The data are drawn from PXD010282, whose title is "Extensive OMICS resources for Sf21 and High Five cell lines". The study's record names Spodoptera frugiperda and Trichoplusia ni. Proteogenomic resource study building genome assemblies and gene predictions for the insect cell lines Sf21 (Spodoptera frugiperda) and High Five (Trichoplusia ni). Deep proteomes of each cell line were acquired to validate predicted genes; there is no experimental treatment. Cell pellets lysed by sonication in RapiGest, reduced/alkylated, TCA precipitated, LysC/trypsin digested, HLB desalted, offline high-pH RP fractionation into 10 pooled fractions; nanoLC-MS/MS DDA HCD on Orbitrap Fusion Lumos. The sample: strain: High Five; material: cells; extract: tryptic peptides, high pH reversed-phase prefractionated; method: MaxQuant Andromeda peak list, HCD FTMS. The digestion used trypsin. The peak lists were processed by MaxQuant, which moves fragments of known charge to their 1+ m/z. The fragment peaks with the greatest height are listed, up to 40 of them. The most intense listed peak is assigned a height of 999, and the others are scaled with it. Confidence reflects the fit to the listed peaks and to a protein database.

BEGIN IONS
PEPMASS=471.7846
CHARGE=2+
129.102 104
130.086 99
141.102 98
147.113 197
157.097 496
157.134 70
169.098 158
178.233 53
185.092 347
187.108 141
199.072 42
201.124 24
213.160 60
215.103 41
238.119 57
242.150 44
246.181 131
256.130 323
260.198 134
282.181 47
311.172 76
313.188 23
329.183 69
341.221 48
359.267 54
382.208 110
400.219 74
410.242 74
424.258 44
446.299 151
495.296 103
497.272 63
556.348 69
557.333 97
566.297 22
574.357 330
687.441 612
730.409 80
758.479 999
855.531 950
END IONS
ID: SPAIQSIVK, almost certain
Modifications: none
Calculated monoisotopic mass: 941.5546 Da
Intensity explained: 87%
Backbone bonds with an ion: 8 of 8
Organism: Trichoplusia ni
Residues whose order the peaks leave open: none
Assignments:
y1	147.11
y2	246.18
y3	359.27
y4	446.30
y5	574.36
y6	687.44
y7	758.48
y8	855.53
b2	185.09
b3	256.13
b5	497.27
y1-18	129.10
y1-17	130.09
y5-18	556.35
y5-17	557.33
b3-18	238.12
b6-18	566.30
a2	157.10
internal-PA-28	141.10
internal-PA	169.10
internal-SI	201.12
internal-IV	213.16
internal-IQ	242.15
internal-PAI	282.18
internal-IQS-18	311.17
internal-AIQ	313.19
internal-IQS	329.18
internal-AIQS	400.22
internal-PAIQ	410.24